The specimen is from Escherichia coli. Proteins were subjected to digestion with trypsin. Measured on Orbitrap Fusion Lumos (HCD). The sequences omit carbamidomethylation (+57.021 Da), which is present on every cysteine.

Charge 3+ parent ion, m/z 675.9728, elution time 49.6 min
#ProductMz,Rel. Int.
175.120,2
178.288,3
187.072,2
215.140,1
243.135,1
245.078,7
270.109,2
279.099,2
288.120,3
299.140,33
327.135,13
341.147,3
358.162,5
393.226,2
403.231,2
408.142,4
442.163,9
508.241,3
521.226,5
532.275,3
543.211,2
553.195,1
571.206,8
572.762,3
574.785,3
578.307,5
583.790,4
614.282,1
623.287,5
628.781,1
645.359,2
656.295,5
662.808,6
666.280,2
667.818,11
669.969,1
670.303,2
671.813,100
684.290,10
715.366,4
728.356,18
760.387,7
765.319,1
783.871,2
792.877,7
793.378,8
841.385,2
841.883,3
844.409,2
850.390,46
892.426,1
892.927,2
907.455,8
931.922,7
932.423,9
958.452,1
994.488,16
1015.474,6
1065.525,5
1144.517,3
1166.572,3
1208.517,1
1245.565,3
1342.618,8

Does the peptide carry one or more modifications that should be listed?
Negative.

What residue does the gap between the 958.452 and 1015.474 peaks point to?
The difference is 57.022, which corresponds to glycine (G), residue mass 57.021.

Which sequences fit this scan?
YYDELPTEGNEHGQAFR (0.99)

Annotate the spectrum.
175.120 (y1), 393.226 (y3), 578.307 (y5), 715.366 (y6), 844.409 (y7), 958.452 (y8), 1015.474 (y9), 508.241 (y9^2+), 1144.517 (y10), 572.762 (y10^2+), 1245.565 (y11), 623.287 (y11^2+), 1342.618 (y12), 671.813 (y12^2+), 728.356 (y13^2+), 792.877 (y14^2+), 850.390 (y15^2+), 931.922 (y16^2+), 327.135 (b2), 442.163 (b3), 571.206 (b4), 684.290 (b5), 614.282 (y11-H2O^2+), 662.808 (y12-H2O^2+), 783.871 (y14-H2O^2+), 841.385 (y15-H2O^2+), 841.883 (y15-NH3^2+), 553.195 (b4-H2O), 666.280 (b5-H2O), 299.140 (a2), 543.211 (a4), 656.295 (a5), 669.969 (precursor-H2O^3+), 670.303 (precursor-NH3^3+), 187.072 (internal EG), 215.140 (internal EL-CO), 243.135 (internal EL), 245.078 (internal DE), 270.109 (internal TEG-H2O), 279.099 (internal YD), 288.120 (internal TEG), 358.162 (internal DEL), 408.142 (internal YDE), 521.226 (internal YDEL), 793.378 (y14^2+ isotope), 932.423 (y16^2+ isotope)

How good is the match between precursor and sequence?
Error +5.0 ppm vs. calculated m/z 675.9694.

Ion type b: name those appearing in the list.
b2, b3, b4 and b5.

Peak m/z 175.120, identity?
That peak, m/z 175.120, is y1: the last residue (R), charge 1+.

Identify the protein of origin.
Fumarate hydratase class I, aerobic (fumA, Q8X4P8), residues 252 to 268; it is shared, with other genes numbering 2.